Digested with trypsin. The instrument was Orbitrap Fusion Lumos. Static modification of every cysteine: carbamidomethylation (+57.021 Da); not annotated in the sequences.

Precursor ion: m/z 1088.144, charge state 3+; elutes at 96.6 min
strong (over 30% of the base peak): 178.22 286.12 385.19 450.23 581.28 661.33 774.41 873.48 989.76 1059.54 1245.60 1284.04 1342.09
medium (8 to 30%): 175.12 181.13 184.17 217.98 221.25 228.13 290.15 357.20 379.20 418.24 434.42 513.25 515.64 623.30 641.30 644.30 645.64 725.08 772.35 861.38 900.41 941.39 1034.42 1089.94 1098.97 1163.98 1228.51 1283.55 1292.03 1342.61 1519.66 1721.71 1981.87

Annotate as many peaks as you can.
175.12: y1, 228.13: internal-VQ, 286.12: internal-PGM, 290.15: y2, 379.20: y6-NH3 2+, 385.19: internal-PGMV, 418.24: y3, 450.23: b5, 513.25: internal-PGMVQ, 581.28: b6, 623.30: y11 2+, 641.30: internal-PGMVQQ, 644.30: y5-NH3, 661.33: y5, 774.41: y6, 861.38: y15 2+, 873.48: y7, 941.39: y16 2+, 989.76: y26 3+, 1034.42: y18 2+, 1059.54: y9, 1089.94: y19-NH3 2+, 1163.98: y20 2+, 1245.60: y11, 1283.55: y22-NH3 2+, 1292.03: y22 2+, 1342.61: y12-NH3, 1519.66: y13, 1721.71: y15

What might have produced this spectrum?
(-17.03)-QLAPGMVQQMQSVCSDCNGEGEVINEKDR
Chance of being right: 99%
Other candidates: none